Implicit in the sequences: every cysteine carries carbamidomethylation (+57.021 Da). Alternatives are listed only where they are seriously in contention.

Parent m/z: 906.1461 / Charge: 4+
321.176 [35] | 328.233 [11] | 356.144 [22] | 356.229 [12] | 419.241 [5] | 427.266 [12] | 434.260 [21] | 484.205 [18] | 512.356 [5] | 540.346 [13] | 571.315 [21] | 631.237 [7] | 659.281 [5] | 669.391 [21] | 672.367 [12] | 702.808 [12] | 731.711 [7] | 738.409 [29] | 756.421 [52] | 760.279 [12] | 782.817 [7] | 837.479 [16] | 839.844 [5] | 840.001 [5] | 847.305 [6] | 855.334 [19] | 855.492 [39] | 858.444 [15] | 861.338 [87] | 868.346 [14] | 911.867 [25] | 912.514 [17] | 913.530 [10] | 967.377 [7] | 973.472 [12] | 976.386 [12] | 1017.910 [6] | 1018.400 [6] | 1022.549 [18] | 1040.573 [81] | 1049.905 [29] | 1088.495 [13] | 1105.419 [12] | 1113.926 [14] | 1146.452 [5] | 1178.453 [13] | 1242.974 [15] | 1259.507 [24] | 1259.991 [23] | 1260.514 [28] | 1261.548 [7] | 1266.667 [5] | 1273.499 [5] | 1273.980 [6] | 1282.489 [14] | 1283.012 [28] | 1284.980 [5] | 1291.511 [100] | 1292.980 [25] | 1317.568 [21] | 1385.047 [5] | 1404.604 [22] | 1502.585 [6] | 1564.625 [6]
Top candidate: K(gg)IALESVGQPEEQM(ox)ESGNCSGGDDDWTHLSSK - near certain
Modified residues: a diglycine remnant of ubiquitin on K1 and oxidation on M14
Precursor mass error: -2.2 ppm
Intensity explained: 84%
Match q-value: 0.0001
Organism: Mus musculus
Residues the ladder does not order: K1-I2, G21-D23, S30-K32
Identified fragments:
321.176 → y3
328.233 → a2
356.144 → PEE internal
356.229 → b2
419.241 → b7-H2O^2
427.266 → b3
434.260 → y4
484.205 → QPEE internal
512.356 → a4
540.346 → b4
571.315 → y5
631.237 → PEEQM(ox) internal
659.281 → y12^2
669.391 → b5
672.367 → y6
702.808 → y13^2
738.409 → b6-H2O
756.421 → b6
760.279 → PEEQM(ox)E internal
782.817 → y14^2
837.479 → b7-H2O
839.844 → y15^2
855.492 → b7
858.444 → y7
861.338 → y23^3
868.346 → y16^2
911.867 → y17^2
912.514 → b8
967.377 → y18-H2O^2
973.472 → y8
976.386 → y18^2
1017.910 → y19-CH4SO^2
1022.549 → b9-H2O
1040.573 → b9
1049.905 → y19^2
1088.495 → y9
1105.419 → y20-NH3^2
1113.926 → y20^2
1146.452 → y21-CH4SO^2
1178.453 → y21^2
1242.974 → y22^2
1259.507 → y23-CH4SO^2
1266.667 → b11
1282.489 → y23-H2O^2
1291.511 → y23^2
1317.568 → y12
1404.604 → y13
1564.625 → y14

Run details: The sample is from Mus musculus. Experimental condition: material: macrophages; treatment: vehicle (PBS); extract: K-ε-GG ubiquitin remnant peptide enrichment. The protease used was trypsin. Note that the data were acquired on Q Exactive with HCD fragmentation.